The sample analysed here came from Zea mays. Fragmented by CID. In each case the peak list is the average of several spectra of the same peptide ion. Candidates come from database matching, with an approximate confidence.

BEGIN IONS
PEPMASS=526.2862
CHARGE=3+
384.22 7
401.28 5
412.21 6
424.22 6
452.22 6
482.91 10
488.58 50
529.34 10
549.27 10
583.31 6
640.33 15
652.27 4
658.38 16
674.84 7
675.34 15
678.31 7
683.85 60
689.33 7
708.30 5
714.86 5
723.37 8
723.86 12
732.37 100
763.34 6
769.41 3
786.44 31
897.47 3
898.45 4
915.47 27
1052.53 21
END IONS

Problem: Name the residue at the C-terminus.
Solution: That is arginine (R).

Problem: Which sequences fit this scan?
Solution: IPSNLHEQEQLLR
Conf.: 0.99

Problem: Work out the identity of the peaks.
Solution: 384.22 -> a4; 401.28 -> y3; 412.21 -> b4; 452.22 -> internal-SNLH; 488.58 -> y12+++; 529.34 -> y4; 549.27 -> internal-PSNLH; 583.31 -> y9++; 640.33 -> y10++; 658.38 -> y5; 674.84 -> y11-H2O++; 675.34 -> y11-NH3++; 678.31 -> internal-PSNLHE; 683.85 -> y11++; 723.37 -> y12-H2O++; 723.86 -> y12-NH3++; 732.37 -> y12++; 769.41 -> y6-NH3; 786.44 -> y6; 897.47 -> y7-H2O; 898.45 -> y7-NH3; 915.47 -> y7; 1052.53 -> y8